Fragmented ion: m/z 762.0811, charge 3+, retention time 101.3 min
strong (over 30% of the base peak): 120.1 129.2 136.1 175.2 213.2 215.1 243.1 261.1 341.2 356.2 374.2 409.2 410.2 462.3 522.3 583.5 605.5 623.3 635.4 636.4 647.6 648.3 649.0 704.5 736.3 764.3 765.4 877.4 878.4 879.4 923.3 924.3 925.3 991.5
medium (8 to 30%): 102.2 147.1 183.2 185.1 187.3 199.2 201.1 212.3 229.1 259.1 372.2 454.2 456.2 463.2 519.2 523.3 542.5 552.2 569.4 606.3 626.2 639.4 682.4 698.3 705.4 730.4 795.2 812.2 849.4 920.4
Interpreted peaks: 175.2 y1, 409.2 y3, 522.3 y4, 635.4 y5, 764.3 y6, 877.4 y7, 374.2 y9^3, 229.1 b2, 682.4 b6, 795.2 b7, 923.3 b8, 462.3 b8^2, 519.2 b9^2, 583.5 b10^2, 647.6 b11^2, 704.5 b12^2, 201.1 a2, 410.2 y3 iso1
Peptide: [Delta:H(2)C(2)]-TTNTHTLQIEEILELLPHR - 0.60
Neutral mass: 2283.221 Da

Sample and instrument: The material is from Salmonella phage SPN3US. Sample details: material: cells; medium: M9CA medium with glucose. The proteins had been digested by trypsin. The data come from Orbitrap Fusion Lumos. The fragment scans are low resolution (about ±0.5 m/z).